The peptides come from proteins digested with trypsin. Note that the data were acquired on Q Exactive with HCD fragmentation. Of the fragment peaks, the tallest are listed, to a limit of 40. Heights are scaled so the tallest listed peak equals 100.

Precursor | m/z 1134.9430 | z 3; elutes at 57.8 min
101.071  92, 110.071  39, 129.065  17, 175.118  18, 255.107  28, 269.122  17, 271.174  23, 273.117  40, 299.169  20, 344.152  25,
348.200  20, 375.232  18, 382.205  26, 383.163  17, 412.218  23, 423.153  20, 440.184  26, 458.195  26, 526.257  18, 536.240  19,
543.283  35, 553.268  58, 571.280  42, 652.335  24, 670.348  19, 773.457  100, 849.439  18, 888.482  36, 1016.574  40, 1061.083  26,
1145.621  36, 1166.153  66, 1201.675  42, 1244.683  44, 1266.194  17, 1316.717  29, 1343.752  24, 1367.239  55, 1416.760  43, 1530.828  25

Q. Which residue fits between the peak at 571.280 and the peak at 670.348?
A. The gap amounts to 99.068; the matching residue is valine (V) at residue mass 99.068.

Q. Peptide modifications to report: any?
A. Nope.

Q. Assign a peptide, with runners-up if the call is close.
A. GSQAGGIVTTEAPIHVSNVQLVVEKDGNKVVTR (very strong)

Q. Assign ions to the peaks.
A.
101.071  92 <Q immonium>, 110.071  39 <H immonium>, 129.065  17 <internal-AG>, 175.118  18 <y1>, 255.107  28 <b3-18>, 269.122  17 <?>, 271.174  23 <?>, 273.117  40 <b3>, 299.169  20 <internal-AGGI>, 344.152  25 <b4>,
348.200  20 <internal-PIH>, 375.232  18 <y3>, 382.205  26 <?>, 383.163  17 <b5-18>, 412.218  23 <?>, 423.153  20 <?>, 440.184  26 <b6-18>, 458.195  26 <b6>, 526.257  18 <?>, 536.240  19 <?>,
543.283  35 <a7>, 553.268  58 <b7-18>, 571.280  42 <b7>, 652.335  24 <b8-18>, 670.348  19 <b8>, 773.457  100 <y7>, 849.439  18 <?>, 888.482  36 <y8>, 1016.574  40 <y9>, 1061.083  26 <y19^2+>,
1145.621  36 <y10>, 1166.153  66 <y21^2+>, 1201.675  42 <y22^2+>, 1244.683  44 <y11>, 1266.194  17 <y23^2+>, 1316.717  29 <y24^2+>, 1343.752  24 <y12>, 1367.239  55 <y25^2+>, 1416.760  43 <y26^2+>, 1530.828  25 <?>

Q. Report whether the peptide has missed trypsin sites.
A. Yes, 2; the enzyme did not cut after K25 and K29.